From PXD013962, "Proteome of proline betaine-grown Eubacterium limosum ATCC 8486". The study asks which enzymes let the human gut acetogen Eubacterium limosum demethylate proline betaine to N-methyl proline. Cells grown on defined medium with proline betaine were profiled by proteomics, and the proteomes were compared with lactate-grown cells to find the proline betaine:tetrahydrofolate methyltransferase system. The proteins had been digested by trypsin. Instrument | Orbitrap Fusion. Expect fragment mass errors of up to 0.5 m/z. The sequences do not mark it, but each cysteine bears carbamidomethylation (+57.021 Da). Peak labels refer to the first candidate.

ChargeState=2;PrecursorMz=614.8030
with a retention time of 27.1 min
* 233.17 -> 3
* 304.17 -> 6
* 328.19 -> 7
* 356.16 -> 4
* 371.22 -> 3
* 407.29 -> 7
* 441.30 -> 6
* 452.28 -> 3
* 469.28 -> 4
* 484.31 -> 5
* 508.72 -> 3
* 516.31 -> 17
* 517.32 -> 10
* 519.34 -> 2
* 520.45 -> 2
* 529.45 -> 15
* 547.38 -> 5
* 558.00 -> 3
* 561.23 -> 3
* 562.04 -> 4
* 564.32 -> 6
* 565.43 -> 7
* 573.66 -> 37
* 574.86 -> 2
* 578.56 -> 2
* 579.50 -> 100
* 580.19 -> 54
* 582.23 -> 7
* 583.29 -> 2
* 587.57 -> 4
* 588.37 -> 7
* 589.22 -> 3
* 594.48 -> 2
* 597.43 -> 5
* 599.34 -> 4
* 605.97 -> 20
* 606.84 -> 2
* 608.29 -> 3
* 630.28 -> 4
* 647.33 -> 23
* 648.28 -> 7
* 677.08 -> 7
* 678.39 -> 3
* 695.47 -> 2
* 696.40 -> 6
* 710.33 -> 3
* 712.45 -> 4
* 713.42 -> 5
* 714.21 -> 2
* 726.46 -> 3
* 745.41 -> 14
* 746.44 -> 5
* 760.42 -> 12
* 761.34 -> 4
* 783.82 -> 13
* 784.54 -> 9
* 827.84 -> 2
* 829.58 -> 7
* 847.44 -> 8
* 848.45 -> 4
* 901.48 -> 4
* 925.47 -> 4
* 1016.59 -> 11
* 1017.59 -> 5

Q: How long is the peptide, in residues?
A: The peptide is 11 residues long.

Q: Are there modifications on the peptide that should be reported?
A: None.

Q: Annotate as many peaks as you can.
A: y2 +ER = 304.17, y4 +PD = 516.31, y5 +M = 647.33, y6 +I = 760.42, y7 +S = 847.44, y9²⁺ +PL = 529.45, b5 = 469.28, b7 +IM = 713.42, b9 +PD = 925.47, y5-NH3 = 630.28, b5-NH3 = 452.28, b6-H2O = 564.32, b6-NH3 = 565.43, b7-H2O = 695.47, b7-NH3 = 696.40, a5 = 441.30, parent-H2O²⁺ = 605.97, y5 13C = 648.28, y6 13C = 761.34, y7 13C = 848.45

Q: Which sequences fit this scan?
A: NGPLSIMPDER
Certainty: high, 99%

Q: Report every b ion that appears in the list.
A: b5, b7 and b9.

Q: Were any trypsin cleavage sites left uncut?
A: No site was missed.